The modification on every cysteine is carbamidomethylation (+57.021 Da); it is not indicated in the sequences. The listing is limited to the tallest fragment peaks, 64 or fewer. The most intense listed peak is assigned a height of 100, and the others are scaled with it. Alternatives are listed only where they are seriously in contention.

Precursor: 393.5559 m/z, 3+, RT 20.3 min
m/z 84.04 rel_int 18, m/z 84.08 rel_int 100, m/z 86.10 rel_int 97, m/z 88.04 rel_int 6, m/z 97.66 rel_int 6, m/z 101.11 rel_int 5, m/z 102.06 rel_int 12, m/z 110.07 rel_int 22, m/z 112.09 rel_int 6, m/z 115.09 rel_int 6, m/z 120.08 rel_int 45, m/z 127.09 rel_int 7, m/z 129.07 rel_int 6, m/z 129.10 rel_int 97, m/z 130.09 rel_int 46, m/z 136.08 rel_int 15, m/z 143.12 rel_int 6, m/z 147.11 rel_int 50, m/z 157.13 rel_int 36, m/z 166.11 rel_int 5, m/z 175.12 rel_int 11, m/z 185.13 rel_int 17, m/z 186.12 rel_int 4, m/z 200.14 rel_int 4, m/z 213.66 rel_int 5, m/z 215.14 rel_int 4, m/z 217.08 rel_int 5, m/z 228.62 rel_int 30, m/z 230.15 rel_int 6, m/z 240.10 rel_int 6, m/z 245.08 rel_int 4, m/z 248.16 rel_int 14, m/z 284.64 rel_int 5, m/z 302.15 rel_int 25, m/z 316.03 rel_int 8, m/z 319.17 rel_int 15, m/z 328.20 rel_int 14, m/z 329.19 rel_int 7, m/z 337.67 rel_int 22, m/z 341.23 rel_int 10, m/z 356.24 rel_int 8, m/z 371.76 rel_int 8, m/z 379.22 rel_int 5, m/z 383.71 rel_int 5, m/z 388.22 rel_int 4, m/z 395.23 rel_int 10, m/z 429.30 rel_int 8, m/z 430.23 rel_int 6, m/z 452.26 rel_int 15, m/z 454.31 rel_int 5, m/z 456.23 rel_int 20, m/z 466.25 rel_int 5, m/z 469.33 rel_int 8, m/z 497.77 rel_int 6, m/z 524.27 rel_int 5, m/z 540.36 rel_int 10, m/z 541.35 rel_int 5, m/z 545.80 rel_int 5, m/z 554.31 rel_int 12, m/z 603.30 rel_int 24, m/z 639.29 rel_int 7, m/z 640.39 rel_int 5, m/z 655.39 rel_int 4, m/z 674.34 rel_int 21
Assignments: {"immonium E-H2O": 84.04, "immonium K-NH3": 84.08, "immonium L/I": 86.10, "immonium D": 88.04, "immonium K": 101.11, "immonium E": 102.06, "immonium R-NH3": 112.09, "immonium F": 120.08, "y1-H2O": 129.10, "y1-NH3": 130.09, "y1": 147.11, "a2": 157.13, "b2": 185.13, "y2-H2O": 230.15, "y2": 248.16, "b6²⁺": 328.20, "b3": 341.23, "RAK internal": 356.24, "b7-H2O²⁺": 383.71, "y3": 395.23, "b8²⁺": 466.25, "LRAK internal": 469.33, "y8²⁺": 497.77, "y4": 524.27, "b5": 540.36, "y9-NH3²⁺": 545.80, "y9²⁺": 554.31, "y5": 639.29, "b6": 655.39}
Plausible peptides:
#1 ALRAKDEFTK (prob. 0.99)
PTMs: none
Molecular formula: C52H87N15O16
Neutral mass: 1177.646 Da

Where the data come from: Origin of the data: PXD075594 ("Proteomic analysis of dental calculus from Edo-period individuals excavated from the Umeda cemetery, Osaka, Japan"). Conditions of this sample: organism: Homo sapiens; material: dental calculus (archaeological). Digested with trypsin. Fragmentation: HCD; instrument: Q Exactive Plus.